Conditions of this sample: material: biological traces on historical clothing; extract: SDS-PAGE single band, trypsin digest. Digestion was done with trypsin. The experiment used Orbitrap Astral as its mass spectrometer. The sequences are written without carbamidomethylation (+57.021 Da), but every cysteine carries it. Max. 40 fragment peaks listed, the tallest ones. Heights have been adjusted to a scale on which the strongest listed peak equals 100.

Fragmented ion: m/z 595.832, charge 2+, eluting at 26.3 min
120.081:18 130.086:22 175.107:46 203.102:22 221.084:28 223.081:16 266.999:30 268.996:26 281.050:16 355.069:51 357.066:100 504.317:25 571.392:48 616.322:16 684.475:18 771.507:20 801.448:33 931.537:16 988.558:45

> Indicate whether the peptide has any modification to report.
No reportable modification.

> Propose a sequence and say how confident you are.
1) TTGCSIGLLIR	99%

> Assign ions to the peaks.
a2 175.11
b2 203.10
y5 571.39
y6 684.48
y7 771.51
y8 931.54
y9 988.56

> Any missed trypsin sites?
None.

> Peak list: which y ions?
y5, y6, y7, y8 and y9.

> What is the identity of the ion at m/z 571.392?
Assignment for m/z 571.392: y5, i.e. the last 5 residues (GLLIR), charge 1+.